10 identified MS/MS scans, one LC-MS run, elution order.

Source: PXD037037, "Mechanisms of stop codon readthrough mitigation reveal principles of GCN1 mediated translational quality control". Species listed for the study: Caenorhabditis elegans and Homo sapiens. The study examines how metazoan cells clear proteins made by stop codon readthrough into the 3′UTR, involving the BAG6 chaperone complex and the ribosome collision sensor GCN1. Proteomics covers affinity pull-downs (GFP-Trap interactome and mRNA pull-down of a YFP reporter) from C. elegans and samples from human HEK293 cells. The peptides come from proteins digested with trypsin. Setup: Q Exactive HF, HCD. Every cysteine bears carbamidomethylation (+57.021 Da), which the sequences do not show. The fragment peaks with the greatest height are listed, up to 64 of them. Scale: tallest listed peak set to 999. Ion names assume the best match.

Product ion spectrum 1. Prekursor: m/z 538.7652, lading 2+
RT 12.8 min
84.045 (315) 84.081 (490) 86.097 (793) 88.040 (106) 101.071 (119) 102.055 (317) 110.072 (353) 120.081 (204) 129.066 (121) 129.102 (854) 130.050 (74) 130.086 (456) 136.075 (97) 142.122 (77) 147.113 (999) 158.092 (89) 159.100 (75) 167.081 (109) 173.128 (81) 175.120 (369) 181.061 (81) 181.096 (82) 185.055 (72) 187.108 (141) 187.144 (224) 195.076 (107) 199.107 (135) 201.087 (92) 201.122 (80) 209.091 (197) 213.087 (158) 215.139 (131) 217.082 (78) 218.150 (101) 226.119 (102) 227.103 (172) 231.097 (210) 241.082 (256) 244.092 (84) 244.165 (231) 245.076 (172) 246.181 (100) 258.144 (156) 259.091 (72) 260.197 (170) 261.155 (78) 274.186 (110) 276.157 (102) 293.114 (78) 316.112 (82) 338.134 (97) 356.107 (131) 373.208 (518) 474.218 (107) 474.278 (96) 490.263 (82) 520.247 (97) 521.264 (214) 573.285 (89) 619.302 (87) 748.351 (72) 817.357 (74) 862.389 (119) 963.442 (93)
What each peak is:
147.113	y1
261.155	y2
490.263	y5
619.302	y6
748.351	y7
862.389	y8
963.442	y9
215.139	b2
129.102	y1-H2O
130.086	y1-NH3
187.144	a2
84.045	Imm-E-H2O
84.081	Imm-K-NH3
86.097	Imm-L/I
102.055	Imm-E
Rank 1: ITNEEASANK
Probability correct: 0.99
Calculated monoisotopic mass: 1075.5146 Da | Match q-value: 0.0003

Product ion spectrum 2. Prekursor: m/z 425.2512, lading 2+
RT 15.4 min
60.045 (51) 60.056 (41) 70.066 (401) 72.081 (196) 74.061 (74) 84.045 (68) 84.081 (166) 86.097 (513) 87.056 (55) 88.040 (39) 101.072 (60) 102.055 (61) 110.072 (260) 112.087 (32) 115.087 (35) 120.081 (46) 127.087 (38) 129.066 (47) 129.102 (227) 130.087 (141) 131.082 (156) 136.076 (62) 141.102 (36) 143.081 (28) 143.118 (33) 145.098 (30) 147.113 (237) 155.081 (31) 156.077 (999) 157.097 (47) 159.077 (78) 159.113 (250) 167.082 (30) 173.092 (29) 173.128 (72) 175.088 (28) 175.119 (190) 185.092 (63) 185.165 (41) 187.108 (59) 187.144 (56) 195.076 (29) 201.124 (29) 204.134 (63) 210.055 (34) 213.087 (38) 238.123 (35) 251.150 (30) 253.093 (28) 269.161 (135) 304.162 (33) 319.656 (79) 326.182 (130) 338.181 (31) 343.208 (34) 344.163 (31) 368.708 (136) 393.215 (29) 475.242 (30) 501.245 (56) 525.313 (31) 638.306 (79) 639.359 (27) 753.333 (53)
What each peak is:
147.113	y1
525.313	y5
639.359	y6
368.708	y7^2
129.102	y1-H2O
130.087	y1-NH3
201.124	y2-NH3
70.066	Imm-P
72.081	Imm-V
84.081	Imm-K-NH3
86.097	Imm-L/I
87.056	Imm-N
110.072	Imm-H
Rank 1: LPNHVAAK
Probability correct: 0.98
Calculated monoisotopic mass: 848.4868 Da | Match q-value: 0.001

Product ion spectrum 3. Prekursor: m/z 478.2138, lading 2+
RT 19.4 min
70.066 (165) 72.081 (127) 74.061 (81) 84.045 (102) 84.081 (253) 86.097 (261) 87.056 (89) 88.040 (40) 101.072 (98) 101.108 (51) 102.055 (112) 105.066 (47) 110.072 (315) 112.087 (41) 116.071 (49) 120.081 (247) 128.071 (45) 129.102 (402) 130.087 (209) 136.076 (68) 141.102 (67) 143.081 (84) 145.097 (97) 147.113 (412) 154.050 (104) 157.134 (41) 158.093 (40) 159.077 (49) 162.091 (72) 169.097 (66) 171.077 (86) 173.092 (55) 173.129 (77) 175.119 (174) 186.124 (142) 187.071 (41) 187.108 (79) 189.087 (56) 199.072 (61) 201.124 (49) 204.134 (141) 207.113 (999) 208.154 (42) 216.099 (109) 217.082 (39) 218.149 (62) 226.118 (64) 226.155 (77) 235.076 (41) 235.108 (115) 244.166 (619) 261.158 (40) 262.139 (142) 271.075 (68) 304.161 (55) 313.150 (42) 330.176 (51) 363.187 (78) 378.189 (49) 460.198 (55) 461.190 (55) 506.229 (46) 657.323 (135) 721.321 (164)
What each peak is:
147.113	y1
244.166	y2
506.229	y4
721.321	y6
235.108	b2
129.102	y1-H2O
130.087	y1-NH3
226.155	y2-H2O
657.323	y6-CH4SO
207.113	a2
70.066	Imm-P
84.045	Imm-Q-NH3
84.081	Imm-K-NH3
88.040	Imm-D
101.072	Imm-Q
101.108	Imm-K
120.081	Imm-F
Rank 1: SFSQM(ox)DPK
Probability correct: 0.98
Calculated monoisotopic mass: 954.4117 Da | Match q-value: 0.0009

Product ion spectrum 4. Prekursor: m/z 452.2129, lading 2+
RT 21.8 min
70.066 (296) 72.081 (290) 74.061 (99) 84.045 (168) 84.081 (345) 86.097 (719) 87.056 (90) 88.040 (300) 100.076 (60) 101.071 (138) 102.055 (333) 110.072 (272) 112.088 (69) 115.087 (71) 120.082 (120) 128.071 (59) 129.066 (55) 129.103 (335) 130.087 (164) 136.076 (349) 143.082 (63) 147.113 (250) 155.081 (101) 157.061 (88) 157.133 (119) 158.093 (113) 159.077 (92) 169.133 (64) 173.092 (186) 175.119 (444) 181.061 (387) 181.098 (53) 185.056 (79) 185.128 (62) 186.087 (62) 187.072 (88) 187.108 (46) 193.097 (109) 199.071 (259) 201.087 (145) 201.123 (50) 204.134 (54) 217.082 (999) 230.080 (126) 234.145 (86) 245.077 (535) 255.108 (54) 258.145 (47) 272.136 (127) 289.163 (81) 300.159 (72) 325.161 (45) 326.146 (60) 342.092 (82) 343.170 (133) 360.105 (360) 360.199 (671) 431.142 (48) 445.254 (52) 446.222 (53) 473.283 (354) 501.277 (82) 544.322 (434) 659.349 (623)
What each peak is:
175.119	y1
289.163	y2
360.199	y3
473.283	y4
544.322	y5
659.349	y6
245.077	b2
360.105	b3
431.142	b4
158.093	y1-NH3
272.136	y2-NH3
343.170	y3-NH3
342.092	b3-H2O
88.040	a1
217.082	a2
157.133	int(AI-CO)
159.077	int(DA-CO)
185.128	int(AI)
186.087	int(AN)
187.072	int(DA)
84.045	Imm-E-H2O
86.097	Imm-L/I
87.056	Imm-N
102.055	Imm-E
112.088	Imm-R-NH3
Rank 1: DEDAIANR
Probability correct: 0.99
Calculated monoisotopic mass: 902.4094 Da | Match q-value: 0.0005

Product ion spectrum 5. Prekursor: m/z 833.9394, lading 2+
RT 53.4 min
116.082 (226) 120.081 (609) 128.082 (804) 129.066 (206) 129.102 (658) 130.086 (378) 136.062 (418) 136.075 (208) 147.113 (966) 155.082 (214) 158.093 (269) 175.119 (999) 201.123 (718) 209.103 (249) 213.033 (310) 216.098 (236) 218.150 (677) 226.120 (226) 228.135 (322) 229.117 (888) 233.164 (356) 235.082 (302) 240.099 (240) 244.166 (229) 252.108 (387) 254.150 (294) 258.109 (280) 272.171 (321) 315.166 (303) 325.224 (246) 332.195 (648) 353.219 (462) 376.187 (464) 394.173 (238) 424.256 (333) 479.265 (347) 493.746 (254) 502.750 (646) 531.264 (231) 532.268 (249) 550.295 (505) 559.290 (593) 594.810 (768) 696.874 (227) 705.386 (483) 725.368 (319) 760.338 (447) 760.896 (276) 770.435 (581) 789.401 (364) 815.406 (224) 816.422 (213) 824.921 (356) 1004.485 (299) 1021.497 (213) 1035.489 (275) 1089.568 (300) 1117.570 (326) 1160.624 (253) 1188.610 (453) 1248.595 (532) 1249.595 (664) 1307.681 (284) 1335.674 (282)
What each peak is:
147.113	y1
218.150	y2
332.195	y3
479.265	y4
550.295	y5
705.386	y12^2
258.109	b2
1004.485	b8
502.750	b8^2
1117.570	b9
559.290	b9^2
1188.610	b10
594.810	b10^2
1335.674	b11
725.368	b12^2
760.896	b13^2
129.102	y1-H2O
130.086	y1-NH3
201.123	y2-NH3
315.166	y3-NH3
696.874	y12-NH3^2
240.099	b2-H2O
760.338	b6-NH3
493.746	b8-H2O^2
1160.624	a10
1307.681	a11
824.921	precursor-H2O^2
226.120	int(QP)
228.135	int(VQ)
229.117	int(EV)
120.081	Imm-F
Rank 1: EQPHREVQLAFNAK
Probability correct: 0.99
Calculated monoisotopic mass: 1665.8587 Da | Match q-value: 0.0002

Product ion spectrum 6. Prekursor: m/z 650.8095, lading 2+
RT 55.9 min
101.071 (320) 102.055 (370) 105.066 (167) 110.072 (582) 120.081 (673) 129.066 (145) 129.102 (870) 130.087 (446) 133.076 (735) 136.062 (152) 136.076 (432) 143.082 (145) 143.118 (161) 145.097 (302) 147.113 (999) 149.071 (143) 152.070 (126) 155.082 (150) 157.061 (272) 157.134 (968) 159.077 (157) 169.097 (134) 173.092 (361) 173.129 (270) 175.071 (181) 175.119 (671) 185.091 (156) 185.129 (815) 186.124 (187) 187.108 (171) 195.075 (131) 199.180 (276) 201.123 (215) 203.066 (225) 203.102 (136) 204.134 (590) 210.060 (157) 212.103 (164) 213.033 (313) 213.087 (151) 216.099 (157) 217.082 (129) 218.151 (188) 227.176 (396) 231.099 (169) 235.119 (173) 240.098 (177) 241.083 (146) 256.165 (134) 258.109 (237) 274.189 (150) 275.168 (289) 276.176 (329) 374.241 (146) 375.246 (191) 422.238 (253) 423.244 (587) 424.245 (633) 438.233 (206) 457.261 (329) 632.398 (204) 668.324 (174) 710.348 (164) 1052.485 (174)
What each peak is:
147.113	y1
204.134	y2
438.233	y4
668.324	y6
185.129	b2
256.165	b3
129.102	y1-H2O
130.087	y1-NH3
186.124	y2-H2O
187.108	y2-NH3
1052.485	y10-CH4SO
157.134	a2
102.055	Imm-E
120.081	Imm-F
Rank 1: ALATEM(ox)TESFGK
Probability correct: 0.99
Calculated monoisotopic mass: 1299.6017 Da | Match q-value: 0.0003

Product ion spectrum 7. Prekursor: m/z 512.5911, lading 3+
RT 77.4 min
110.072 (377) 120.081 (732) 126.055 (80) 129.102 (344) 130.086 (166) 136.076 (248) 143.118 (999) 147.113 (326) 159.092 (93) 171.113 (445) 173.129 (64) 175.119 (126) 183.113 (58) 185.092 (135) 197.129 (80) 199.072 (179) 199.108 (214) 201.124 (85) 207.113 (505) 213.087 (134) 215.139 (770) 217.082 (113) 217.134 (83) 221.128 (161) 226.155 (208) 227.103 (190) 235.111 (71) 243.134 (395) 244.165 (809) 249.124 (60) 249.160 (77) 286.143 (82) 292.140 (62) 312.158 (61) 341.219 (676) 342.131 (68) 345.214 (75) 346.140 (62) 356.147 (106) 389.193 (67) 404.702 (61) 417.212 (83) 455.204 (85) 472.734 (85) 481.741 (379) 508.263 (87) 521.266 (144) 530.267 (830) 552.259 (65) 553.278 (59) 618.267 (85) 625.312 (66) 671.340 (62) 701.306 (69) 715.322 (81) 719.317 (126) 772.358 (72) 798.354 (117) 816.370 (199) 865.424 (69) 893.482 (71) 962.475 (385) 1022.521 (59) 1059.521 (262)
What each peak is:
147.113	y1
244.165	y2
345.214	y3
404.702	y6^2
962.475	y8
481.741	y8^2
1059.521	y9
530.267	y9^2
243.134	b2
671.340	b6
865.424	b8
129.102	y1-H2O
130.086	y1-NH3
226.155	y2-H2O
472.734	y8-H2O^2
521.266	y9-H2O^2
312.158	b3-H2O
215.139	a2
171.113	int(TP-CO)
199.072	int(ES-H2O)
199.108	int(TP)
217.082	int(ES)
292.140	int(PGH)
389.193	int(PPGH)
455.204	int(PGHY)
552.259	int(PPGHY)
618.267	int(PGHYY)
715.322	int(PPGHYY)
719.317	int(PGHYYT)
110.072	Imm-H
120.081	Imm-F
136.076	Imm-Y
Rank 1: IESFPPGHYYTPK
Probability correct: 0.99
Calculated monoisotopic mass: 1534.7456 Da | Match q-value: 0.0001

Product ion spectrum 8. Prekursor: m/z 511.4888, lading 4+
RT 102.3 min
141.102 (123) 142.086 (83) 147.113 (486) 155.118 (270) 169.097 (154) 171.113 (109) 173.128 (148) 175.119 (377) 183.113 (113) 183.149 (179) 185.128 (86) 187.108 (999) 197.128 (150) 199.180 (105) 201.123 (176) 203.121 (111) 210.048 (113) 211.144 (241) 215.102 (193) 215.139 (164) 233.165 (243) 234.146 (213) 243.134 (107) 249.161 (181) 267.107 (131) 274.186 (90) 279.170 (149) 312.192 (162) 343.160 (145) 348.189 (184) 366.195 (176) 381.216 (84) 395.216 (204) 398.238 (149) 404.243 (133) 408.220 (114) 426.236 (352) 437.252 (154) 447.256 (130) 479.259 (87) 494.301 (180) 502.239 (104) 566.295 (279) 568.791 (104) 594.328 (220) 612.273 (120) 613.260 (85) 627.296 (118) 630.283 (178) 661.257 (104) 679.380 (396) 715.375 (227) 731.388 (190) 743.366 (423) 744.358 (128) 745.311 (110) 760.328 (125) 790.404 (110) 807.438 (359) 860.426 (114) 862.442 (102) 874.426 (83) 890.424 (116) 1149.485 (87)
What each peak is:
147.113	y1
234.146	y2
348.189	y3
447.256	y4
594.328	y5
731.388	y6
366.195	y6^2
860.426	y7
568.791	y9^2
502.239	b4
760.328	b6
203.121	a2
Rank 1: VMRDEEM(ox)YLEHFVNSK
Probability correct: 0.99
Calculated monoisotopic mass: 2041.9237 Da | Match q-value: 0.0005

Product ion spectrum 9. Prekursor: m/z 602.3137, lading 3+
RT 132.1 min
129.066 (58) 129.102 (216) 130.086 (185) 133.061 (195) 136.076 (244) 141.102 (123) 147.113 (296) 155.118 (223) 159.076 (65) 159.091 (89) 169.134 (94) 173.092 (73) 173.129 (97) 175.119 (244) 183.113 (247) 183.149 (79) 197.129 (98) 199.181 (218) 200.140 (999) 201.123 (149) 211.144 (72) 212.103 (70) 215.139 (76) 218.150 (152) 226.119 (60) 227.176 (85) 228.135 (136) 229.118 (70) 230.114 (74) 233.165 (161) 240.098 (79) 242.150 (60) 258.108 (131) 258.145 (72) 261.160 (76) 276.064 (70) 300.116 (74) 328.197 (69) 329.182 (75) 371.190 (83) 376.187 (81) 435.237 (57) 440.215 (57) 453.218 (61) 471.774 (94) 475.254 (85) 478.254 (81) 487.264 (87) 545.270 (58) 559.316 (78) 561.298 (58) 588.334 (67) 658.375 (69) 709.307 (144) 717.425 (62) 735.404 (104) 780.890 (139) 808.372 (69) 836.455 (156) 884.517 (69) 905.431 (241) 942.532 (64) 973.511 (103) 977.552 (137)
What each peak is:
147.113	y1
218.150	y2
475.254	y4
588.334	y5
735.404	y6
836.455	y7
973.511	y8
487.264	y8^2
228.135	b2
129.102	y1-H2O
130.086	y1-NH3
201.123	y2-NH3
329.182	y3-NH3
478.254	y8-H2O^2
780.890	y13-NH3^2
200.140	a2
328.197	a3
371.190	int(IQE)
Rank 1: NIQELSFHTFLEQAK
Probability correct: 0.99
Calculated monoisotopic mass: 1803.9155 Da | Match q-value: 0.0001

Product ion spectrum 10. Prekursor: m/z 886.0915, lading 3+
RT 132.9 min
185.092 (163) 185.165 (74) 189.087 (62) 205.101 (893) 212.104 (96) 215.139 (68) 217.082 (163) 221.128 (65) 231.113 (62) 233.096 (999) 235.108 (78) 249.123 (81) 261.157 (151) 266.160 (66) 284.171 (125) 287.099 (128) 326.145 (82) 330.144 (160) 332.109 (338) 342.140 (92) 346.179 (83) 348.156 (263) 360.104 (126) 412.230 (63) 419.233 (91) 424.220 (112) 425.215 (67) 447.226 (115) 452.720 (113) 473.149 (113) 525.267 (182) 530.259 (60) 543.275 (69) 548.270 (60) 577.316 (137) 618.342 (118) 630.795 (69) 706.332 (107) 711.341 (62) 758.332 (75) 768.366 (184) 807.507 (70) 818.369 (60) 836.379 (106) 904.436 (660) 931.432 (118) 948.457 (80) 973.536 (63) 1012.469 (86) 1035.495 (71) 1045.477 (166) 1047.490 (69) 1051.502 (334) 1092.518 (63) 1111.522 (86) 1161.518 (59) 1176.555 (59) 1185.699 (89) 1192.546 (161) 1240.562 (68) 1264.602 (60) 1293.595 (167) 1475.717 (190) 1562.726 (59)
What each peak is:
284.171	y2
412.230	y3
543.275	y4
706.332	y5
904.436	y7
452.720	y7^2
1051.502	y8
1264.602	y10
1475.717	y12
1562.726	y13
233.096	b2
346.179	b3
530.259	b5
266.160	y2-H2O
425.215	b4-H2O
205.101	a2
185.092	int(PS)
189.087	int(TS)
212.104	int(PN)
326.145	int(PNN)
330.144	int(PSY-H2O)
348.156	int(PSY)
447.226	int(PSYV)
548.270	int(PSYVT)
758.332	int(PTYMQH)
Rank 1: TMIPSYVTSNSPNNVFPTYMQHK
Probability correct: 0.99
Calculated monoisotopic mass: 2655.2461 Da | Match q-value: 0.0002